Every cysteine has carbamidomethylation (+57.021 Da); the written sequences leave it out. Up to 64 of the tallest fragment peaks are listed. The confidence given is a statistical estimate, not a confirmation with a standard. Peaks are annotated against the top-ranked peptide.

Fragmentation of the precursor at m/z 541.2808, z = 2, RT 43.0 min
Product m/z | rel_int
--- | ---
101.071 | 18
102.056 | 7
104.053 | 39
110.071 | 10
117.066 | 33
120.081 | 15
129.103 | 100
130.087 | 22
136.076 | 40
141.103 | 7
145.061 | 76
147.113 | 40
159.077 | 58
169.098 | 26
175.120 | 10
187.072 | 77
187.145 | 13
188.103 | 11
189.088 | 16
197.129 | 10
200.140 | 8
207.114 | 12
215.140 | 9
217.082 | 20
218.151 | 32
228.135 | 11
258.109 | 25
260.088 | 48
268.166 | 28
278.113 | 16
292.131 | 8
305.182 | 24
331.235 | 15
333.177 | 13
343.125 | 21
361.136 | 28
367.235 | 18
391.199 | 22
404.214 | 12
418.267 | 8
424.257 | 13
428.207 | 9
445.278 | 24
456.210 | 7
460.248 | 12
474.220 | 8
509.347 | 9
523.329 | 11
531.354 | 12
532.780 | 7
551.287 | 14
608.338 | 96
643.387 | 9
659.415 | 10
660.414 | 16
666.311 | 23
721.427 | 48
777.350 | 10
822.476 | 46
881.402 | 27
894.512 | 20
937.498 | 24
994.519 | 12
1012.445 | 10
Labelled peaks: 117.07 (a2) | 129.10 (y1-H2O) | 130.09 (y1-NH3) | 136.08 (Imm-Y) | 145.06 (b2) | 147.11 (y1) | 187.15 (internal-TL-CO) | 189.09 (internal-DT-CO) | 197.13 (internal-TL-H2O) | 200.14 (y2-H2O) | 215.14 (internal-TL) | 217.08 (internal-DT) | 218.15 (y2) | 228.14 (internal-NL) | 260.09 (b3) | 278.11 (internal-YN) | 331.24 (y3) | 343.13 (b4-H2O) | 361.14 (b4) | 391.20 (internal-LYN) | 445.28 (y4) | 456.21 (b5-H2O) | 460.25 (y8-H2O²⁺) | 474.22 (b5) | 608.34 (y5) | 721.43 (y6) | 822.48 (y7) | 937.50 (y8) | 994.52 (y9)
Ranking:
- SGDTLYNLAK, confident, 99%
PTMs: none
Theoretical neutral mass: 1080.5451 Da
Precursor mass error: +1.8 ppm
Share of listed intensity explained: 58%
Bonds covered: 9 of 9
Stretches of unproven order: none

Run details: Source species: Cohnella sp. Sample conditions: strain: 56 VKM B-36720; genome: JAZDQE000000000; material: culture supernatant (secretome); extract: in-gel tryptic digest. Proteolytic enzyme: trypsin. The spectra come from Q Exactive HF, and fragmentation was by HCD.